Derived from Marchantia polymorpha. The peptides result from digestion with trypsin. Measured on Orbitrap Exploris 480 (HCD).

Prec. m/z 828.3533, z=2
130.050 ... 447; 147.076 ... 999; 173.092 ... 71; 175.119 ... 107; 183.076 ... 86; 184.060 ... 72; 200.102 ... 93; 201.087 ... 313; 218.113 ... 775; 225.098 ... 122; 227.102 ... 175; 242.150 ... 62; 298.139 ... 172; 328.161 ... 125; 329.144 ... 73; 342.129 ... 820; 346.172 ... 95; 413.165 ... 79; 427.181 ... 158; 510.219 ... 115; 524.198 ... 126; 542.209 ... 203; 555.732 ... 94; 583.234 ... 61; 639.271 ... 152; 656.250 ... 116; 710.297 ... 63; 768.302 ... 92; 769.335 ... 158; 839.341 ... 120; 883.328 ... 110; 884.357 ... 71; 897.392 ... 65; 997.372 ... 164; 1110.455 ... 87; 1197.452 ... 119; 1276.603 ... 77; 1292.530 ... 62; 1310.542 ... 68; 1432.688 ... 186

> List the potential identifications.
* EAPEDPAEEDNLQAQ 0.99

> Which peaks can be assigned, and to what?
y_1-NH3+ 130.050, y_1+ 147.076, a_2+ 173.092, b_2-H2O+ 183.076, y_2-H2O+ 200.102, b_2+ 201.087, y_2+ 218.113, internal PE 227.102, internal LQ 242.150, b_3+ 298.139, y_3-H2O+ 328.161, y_3-NH3+ 329.144, internal PED 342.129, y_3+ 346.172, internal APED 413.165, b_4+ 427.181, internal PEDPA 510.219, b_5-H2O+ 524.198, b_5+ 542.209, internal PAEEDN 656.250, b_7+ 710.297, b_8+ 839.341, b_11+ 1197.452, b_12-H2O+ 1292.530, b_12+ 1310.542

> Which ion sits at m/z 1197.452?
That peak, m/z 1197.452, is b_11+: the first 11 residues (EAPEDPAEEDN), charge 1+.

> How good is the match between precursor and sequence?
Expected m/z 828.3552; deviation -2.3 ppm.